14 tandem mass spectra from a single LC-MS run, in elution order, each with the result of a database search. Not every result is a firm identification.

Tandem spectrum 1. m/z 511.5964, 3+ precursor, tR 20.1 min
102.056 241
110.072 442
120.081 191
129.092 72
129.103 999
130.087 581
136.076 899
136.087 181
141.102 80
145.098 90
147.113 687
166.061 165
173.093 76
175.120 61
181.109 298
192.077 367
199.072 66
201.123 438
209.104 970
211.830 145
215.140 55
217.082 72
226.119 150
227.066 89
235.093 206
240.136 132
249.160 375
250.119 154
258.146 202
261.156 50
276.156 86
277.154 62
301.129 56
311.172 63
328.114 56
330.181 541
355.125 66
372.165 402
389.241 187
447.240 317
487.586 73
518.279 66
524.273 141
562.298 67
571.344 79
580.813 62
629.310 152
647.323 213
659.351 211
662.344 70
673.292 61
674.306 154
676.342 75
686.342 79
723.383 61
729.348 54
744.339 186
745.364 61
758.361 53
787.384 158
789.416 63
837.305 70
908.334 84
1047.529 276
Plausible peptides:
1. AHYITGNKEELEK via the M+1 peak - 99%
Measured neutral mass: 1531.767 Da (M+1 peak); Order taken from the database: T5-K8
Annotated peaks: 102.056: immonium E | 110.072: immonium H | 129.103: y1-H2O | 130.087: y1-NH3 | 136.076: immonium Y | 147.113: y1 | 181.109: a2 | 209.104: b2 | 215.140: int(IT) | 249.160: int(YI-CO) | 258.146: y2-H2O | 276.156: y2 | 277.154: int(YI) | 301.129: int(HY) | 372.165: b3 | 389.241: y3 | 487.586: y12 3+ | 518.279: y4 | 524.273: y9 2+ | 580.813: y10 2+ | 629.310: y5-H2O | 647.323: y5 | 662.344: y11 2+ | 1047.529: y9

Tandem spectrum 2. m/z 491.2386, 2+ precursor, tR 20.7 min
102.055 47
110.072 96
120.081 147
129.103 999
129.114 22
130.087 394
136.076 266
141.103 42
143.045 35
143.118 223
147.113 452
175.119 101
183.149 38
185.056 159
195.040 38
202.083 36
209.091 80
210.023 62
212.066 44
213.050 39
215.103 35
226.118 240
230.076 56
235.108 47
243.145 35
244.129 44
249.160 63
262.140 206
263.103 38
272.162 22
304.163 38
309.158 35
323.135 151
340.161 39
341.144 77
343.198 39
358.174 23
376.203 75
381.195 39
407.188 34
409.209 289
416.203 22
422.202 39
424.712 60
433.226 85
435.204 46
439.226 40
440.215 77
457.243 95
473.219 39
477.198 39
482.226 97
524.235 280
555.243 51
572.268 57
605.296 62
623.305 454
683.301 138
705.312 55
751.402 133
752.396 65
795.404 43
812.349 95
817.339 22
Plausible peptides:
1. DNKVDFDK via the M+1 peak - 99%
Measured neutral mass: 980.463 Da (M+1 peak); Order taken from the database: none
Annotated peaks: 120.081: immonium F | 129.103: y1-H2O | 130.087: y1-NH3 | 147.113: y1 | 202.083: a2 | 212.066: b2-H2O | 213.050: b2-NH3 | 215.103: int(VD) | 230.076: b2 | 235.108: int(DF-CO) | 243.145: int(NK) | 244.129: y2-H2O | 262.140: y2 | 263.103: int(DF) | 340.161: b3-H2O | 341.144: b3-NH3 | 343.198: int(KVD) | 358.174: b3 | 376.203: y6 2+ | 409.209: y3 | 424.712: y7-NH3 2+ | 433.226: y7 2+ | 439.226: b4-H2O | 440.215: b4-NH3 | 457.243: b4 | 477.198: int(VDFD) | 482.226: prec-NH3 2+ | 524.235: y4 | 555.243: b5-NH3 | 572.268: b5 | 605.296: y5-H2O | 623.305: y5 | 751.402: y6 | 817.339: b7-NH3

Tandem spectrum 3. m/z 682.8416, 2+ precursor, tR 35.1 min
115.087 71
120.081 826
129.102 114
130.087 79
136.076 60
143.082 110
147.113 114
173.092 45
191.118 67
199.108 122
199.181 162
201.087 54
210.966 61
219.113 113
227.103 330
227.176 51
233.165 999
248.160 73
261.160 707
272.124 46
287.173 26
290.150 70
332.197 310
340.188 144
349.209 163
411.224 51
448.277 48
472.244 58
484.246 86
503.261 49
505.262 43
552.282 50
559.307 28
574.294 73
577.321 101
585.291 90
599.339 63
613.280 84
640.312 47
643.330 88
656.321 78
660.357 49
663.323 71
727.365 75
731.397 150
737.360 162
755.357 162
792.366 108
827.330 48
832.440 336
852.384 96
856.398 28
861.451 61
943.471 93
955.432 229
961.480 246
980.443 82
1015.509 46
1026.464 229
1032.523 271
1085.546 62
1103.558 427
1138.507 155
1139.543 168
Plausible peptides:
1. IISAGAN(+0.98)YASSPGR - 85%
2. another sequence or form - 15%
Measured neutral mass: 1363.669 Da; Order taken from the database: S3-A4, G5-A6, S10-R14
Annotated peaks: 136.076: immonium Y | 199.181: a2 | 227.176: b2 | 503.261: y5 | 574.294: y6 | 737.360: y7 | 852.384: y8 | 980.443: y10 | 1138.507: y12

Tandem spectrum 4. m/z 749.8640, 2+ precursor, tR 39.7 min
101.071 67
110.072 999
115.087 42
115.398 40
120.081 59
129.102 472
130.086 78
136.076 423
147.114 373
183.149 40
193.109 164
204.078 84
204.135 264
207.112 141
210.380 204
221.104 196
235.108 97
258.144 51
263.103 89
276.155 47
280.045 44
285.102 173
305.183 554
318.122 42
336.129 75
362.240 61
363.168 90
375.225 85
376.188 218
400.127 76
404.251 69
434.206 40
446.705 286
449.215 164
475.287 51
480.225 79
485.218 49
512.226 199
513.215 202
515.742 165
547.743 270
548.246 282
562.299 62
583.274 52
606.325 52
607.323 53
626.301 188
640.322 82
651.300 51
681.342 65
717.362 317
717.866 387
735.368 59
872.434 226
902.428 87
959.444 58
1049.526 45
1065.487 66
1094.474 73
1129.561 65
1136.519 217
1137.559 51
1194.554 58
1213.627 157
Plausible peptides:
1. HM(+15.99)DIIHEMAVTGK via the M+1 peak - 99%
Measured neutral mass: 1497.713 Da (M+1 peak); Order taken from the database: H1-M2
Annotated peaks: 110.072: immonium H | 129.102: y1-H2O | 130.086: y1-NH3 | 147.114: y1 | 204.135: y2 | 221.104: b2-CH4SO | 258.144: int(VTG) | 285.102: b2 | 305.183: y3 | 336.129: b3-CH4SO | 400.127: b3 | 404.251: y4 | 446.705: b7 2+ | 449.215: b4-CH4SO | 475.287: y5 | 485.218: a4 | 512.226: b8 2+ | 513.215: b4 | 547.743: b9 2+ | 548.246: b9 2+ 13C | 562.299: b5-CH4SO | 606.325: y6 | 607.323: y11 2+ | 626.301: b5 | 717.362: y7-H2O | 735.368: y7 | 872.434: y8 | 959.444: b8-CH4SO | 1094.474: b9 | 1213.627: y11

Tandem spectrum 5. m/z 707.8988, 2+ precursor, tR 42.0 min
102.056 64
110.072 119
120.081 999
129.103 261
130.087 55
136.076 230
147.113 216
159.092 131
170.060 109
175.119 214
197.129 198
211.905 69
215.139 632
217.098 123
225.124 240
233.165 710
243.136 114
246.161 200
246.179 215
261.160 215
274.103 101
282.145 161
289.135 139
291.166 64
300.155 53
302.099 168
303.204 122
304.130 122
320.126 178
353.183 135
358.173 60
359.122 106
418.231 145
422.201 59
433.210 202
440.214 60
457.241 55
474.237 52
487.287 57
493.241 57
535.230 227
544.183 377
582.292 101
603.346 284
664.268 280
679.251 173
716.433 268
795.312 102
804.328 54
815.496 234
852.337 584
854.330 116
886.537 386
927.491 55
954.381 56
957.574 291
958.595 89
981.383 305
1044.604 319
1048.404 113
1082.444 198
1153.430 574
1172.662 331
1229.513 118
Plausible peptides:
1. EIGASAAVLK(+57.02)GDVK - 70%
2. another sequence or form - 30%
Measured neutral mass: 1413.783 Da
Annotated peaks: 102.056: a1 | 129.103: y1-H2O | 130.087: y1-NH3 | 147.113: y1 | 215.139: a2 | 225.124: b2-H2O | 243.136: b2 | 246.179: y2 | 282.145: b3-H2O | 300.155: b3 | 353.183: b4-H2O | 358.173: int(K(+57.02)GD) | 418.231: y4 | 440.214: b5-H2O | 457.241: int(K(+57.02)GDV) | 582.292: b7-H2O | 603.346: y5 | 716.433: y6 | 815.496: y7 | 886.537: y8 | 957.574: y9 | 1044.604: y10 | 1172.662: y12

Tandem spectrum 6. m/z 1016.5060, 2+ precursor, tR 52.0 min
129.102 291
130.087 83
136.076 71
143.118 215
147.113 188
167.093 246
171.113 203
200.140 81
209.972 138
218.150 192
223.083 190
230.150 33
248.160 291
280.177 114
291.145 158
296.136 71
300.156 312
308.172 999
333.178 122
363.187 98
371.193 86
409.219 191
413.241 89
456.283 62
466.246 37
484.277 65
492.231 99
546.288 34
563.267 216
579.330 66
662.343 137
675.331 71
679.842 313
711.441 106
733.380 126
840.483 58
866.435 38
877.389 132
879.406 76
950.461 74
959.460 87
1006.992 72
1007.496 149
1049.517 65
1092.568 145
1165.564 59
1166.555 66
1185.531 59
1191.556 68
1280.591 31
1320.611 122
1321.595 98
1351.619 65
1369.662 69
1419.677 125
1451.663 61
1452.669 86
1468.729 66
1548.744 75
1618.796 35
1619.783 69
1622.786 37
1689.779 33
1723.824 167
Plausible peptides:
1. GIEIAKVENTVSDENVDAK via the M+1 peak - 50%
2. GIEIAKVEN(+0.98)TVSDENVDAK - 30%
3. another sequence or form - 20%
Measured neutral mass: 2030.997 Da (M+1 peak)
Annotated peaks, taking the likeliest candidate: 129.102: y1-H2O | 130.087: y1-NH3 | 143.118: a2 | 147.113: y1 | 171.113: b2 | 200.140: y2-H2O | 218.150: y2 | 300.156: b3 | 333.178: y3 | 413.241: b4 | 456.283: a5 | 484.277: b5 | 546.288: y5 | 675.331: y6 | 711.441: b7 | 840.483: b8 | 866.435: y16 2+ | 877.389: y8 | 1007.496: prec-NH3 2+ | 1191.556: y11 | 1419.677: y13 | 1468.729: b14-NH3 | 1618.796: y15

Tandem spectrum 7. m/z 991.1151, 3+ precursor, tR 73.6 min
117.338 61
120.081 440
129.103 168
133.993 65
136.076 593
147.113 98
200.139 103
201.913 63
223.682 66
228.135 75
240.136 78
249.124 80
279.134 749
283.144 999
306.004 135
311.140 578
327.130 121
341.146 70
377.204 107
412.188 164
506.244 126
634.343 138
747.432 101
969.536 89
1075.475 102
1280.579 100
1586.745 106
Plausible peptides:
1. YFTPENNQMFLSDEETDYIKETEK - 85%
2. another sequence or form - 15%
Measured neutral mass: 2970.323 Da; Order taken from the database: Y1-F2, P4-Y18, T22-E23
Annotated peaks: 120.081: immonium F | 129.103: y1-H2O | 136.076: immonium Y | 147.113: y1 | 249.124: int(FT) | 283.144: a2 | 311.140: b2 | 341.146: int(PEN) | 377.204: y3 | 412.188: b3 | 506.244: y4 | 634.343: y5 | 747.432: y6 | 1280.579: y21 2+

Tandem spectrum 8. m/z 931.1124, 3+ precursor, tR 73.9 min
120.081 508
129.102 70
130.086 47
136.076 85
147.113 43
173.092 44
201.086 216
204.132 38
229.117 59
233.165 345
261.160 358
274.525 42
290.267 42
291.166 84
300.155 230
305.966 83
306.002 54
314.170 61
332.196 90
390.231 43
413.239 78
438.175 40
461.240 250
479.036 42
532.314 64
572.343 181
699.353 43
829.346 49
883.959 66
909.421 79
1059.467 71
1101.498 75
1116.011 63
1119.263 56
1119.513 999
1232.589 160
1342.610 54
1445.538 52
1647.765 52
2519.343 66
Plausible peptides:
1. FLAEVIGEDAN(+0.98)GNNIIPNC(+57.02)KDDVSGK via the M+1 peak - 65%
2. FLAEVIGEDANGN(+0.98)NIIPNC(+57.02)KDDVSGK via the M+1 peak - 15%
3. FLAEVIGEDANGNN(+0.98)IIPNC(+57.02)KDDVSGK via the M+1 peak - 10%
Measured neutral mass: 2790.315 Da (M+1 peak)
Annotated peaks, taking the likeliest candidate: 120.081: immonium F | 129.102: y1-H2O | 130.086: y1-NH3 | 147.113: y1 | 173.092: int(AE-CO) | 201.086: int(AE) | 204.132: y2 | 229.117: int(EV) | 233.165: a2 | 261.160: b2 | 291.166: y3 | 300.155: int(AEV) | 314.170: int(LAE) | 332.196: b3 | 390.231: y4 | 413.239: int(LAEV) | 461.240: b4 | 1059.467: y20 2+ | 1101.498: y10-H2O | 1116.011: y21 2+ | 1119.513: y10 | 1232.589: y11

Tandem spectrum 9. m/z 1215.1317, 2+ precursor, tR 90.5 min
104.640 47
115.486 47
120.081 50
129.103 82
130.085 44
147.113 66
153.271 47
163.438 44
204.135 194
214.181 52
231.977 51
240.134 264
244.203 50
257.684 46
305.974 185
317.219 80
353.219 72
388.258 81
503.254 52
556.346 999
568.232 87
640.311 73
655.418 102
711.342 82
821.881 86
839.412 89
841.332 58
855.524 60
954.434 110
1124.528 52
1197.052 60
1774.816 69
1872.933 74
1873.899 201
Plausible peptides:
1. LPYEHAQDGISNTFSIVPAALGK via the M+1 peak - 90%
2. LPYEHAQDGISN(+0.98)TFSIVPAALGK - 10%
Measured neutral mass: 2428.249 Da (M+1 peak); Order taken from the database: L1-E4, G9-I10, S11-F14, S15-I16, P18-A19
Annotated peaks, taking the likeliest candidate: 120.081: immonium F | 129.103: y1-H2O | 130.085: y1-NH3 | 147.113: y1 | 204.135: y2 | 240.134: int(PAA) | 317.219: y3 | 353.219: int(PAAL) | 388.258: y4 | 503.254: b4 | 556.346: y6 | 640.311: b5 | 655.418: y7 | 711.342: b6 | 821.881: b15-H2O 2+ | 839.412: b7 | 855.524: y9 | 954.434: b8 | 1124.528: b10 | 1872.933: b17

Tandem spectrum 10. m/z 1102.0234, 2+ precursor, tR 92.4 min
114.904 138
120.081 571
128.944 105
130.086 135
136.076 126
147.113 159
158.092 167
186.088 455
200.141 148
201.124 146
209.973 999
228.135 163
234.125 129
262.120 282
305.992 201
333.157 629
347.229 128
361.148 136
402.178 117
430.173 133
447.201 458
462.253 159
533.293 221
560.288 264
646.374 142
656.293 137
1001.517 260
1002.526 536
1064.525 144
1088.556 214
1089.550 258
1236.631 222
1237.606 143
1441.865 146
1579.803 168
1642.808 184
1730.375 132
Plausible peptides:
1. NAFNITAM(+15.99)SFSPEEIADSIK via the M+2 peak - 99%
Measured neutral mass: 2202.032 Da (M+2 peak); Order taken from the database: N1-A2, T6-F10, P12-E14, S18-I19
Annotated peaks: 120.081: immonium F | 130.086: y1-NH3 | 147.113: y1 | 158.092: a2 | 186.088: b2 | 200.141: int(NI-CO) | 201.124: int(SI) | 228.135: int(NI) | 234.125: int(FN-CO) | 262.120: int(FN) | 333.157: b3 | 347.229: y3 | 430.173: b4-NH3 | 447.201: b4 | 462.253: y4 | 533.293: y5 | 560.288: b5 | 646.374: y6 | 1001.517: y9 | 1002.526: y9 13C | 1088.556: y10 | 1089.550: y10 13C

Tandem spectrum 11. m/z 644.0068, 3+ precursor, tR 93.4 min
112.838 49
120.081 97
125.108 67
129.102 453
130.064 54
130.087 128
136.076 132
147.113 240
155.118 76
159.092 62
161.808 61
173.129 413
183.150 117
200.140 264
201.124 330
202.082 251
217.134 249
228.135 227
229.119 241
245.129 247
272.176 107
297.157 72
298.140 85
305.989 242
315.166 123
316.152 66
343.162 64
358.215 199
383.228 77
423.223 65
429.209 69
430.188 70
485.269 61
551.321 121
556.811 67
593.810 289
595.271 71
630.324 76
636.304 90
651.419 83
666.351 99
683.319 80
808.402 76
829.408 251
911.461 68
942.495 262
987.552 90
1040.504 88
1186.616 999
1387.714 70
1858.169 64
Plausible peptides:
1. LSNLDSIPFLYDKFEK via the M+1 peak - 99%
Measured neutral mass: 1928.999 Da (M+1 peak); Order taken from the database: L1-S2, L4-I7, P8-F9, F14-E15
Annotated peaks: 120.081: immonium F | 129.102: y1-H2O | 130.087: y1-NH3 | 136.076: immonium Y | 147.113: y1 | 173.129: a2 | 200.140: int(NL-CO) | 201.124: b2 | 202.082: int(SN) | 217.134: int(PF-CO) | 228.135: int(NL) | 229.119: int(LD) | 245.129: int(PF) | 297.157: b3-H2O | 298.140: b3-NH3 | 315.166: b3 | 316.152: int(LDS) | 343.162: int(NLD) | 358.215: int(IPF) | 423.223: y3 | 551.321: y4 | 593.810: y9 2+ | 636.304: int(PFLYD) | 666.351: y5 | 829.408: y6 | 942.495: y7 | 1186.616: y9

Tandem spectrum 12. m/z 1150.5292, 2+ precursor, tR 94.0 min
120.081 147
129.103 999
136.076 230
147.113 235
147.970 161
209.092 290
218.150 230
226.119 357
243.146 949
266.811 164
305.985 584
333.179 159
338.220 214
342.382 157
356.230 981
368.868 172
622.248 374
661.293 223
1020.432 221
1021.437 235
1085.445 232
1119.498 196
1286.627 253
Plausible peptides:
1. NKIVDAMTELVSM(+15.99)DIC(+57.02)EDAK via the M+2 peak - 55%
2. NKIVDAM(+15.99)TELVSMDIC(+57.02)EDAK via the M+2 peak - 30%
Measured neutral mass: 2299.044 Da (M+2 peak)
Annotated peaks, taking the likeliest candidate: 129.103: y1-H2O | 147.113: y1 | 218.150: y2 | 226.119: b2-NH3 | 243.146: b2 | 333.179: y3 | 338.220: b3-H2O | 356.230: b3 | 622.248: y5 | 1020.432: y9-CH4SO | 1021.437: y9-CH4SO 13C | 1119.498: y10-CH4SO

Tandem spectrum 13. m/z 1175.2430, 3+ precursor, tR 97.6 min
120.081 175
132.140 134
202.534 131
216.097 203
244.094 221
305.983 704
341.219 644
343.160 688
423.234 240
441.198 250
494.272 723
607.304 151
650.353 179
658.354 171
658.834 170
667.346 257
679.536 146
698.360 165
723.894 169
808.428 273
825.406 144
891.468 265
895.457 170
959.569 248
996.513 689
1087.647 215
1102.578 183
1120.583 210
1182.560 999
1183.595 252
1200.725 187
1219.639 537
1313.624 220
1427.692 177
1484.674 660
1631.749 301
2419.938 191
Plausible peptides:
1. LNDIAHNLGTAVNIQSMVFGNMGETSGTGVAFTR via the M+1 peak - 90%
Measured neutral mass: 3522.707 Da (M+1 peak); Order taken from the database: L1-D3, I4-L8, G9-A11, Q15-V18, G20-N21, G23-E24, G27-T28, G29-V30, F32-R34
Annotated peaks: 120.081: immonium F | 216.097: int(QS) | 343.160: b3 | 423.234: y3 | 494.272: y4 | 650.353: y6 | 658.834: b13-NH3 2+ | 667.346: b13 2+ | 723.894: b14 2+ | 808.428: y8 | 891.468: b8 | 895.457: y9 | 996.513: y10 | 1120.583: b11 | 1182.560: y12 | 1219.639: b12 | 1313.624: y13 | 1484.674: y15 | 1631.749: y16

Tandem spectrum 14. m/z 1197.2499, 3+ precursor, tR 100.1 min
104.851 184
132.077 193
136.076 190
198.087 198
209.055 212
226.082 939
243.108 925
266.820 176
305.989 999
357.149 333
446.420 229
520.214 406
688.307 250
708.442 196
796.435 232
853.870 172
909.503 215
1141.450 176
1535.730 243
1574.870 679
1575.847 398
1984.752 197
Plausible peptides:
1. NQNYFNSNPSIFTHEVASTTNEALLYEMLIK via the M+1 peak - 50%
2. another sequence or form - 50%
Measured neutral mass: 3588.728 Da (M+1 peak)
Annotated peaks: 136.076: immonium Y | 226.082: b2-NH3 | 243.108: b2 | 357.149: b3 | 520.214: b4 | 796.435: y6 | 909.503: y7

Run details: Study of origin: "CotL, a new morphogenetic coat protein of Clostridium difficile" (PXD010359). Source organism: Clostridioides difficile 630. Sample conditions: strain: 630; material: spores; extract: total spore proteins, urea 8 M. Digest: trypsin. The instrument in this experiment was Q Exactive HF; ions were fragmented by HCD.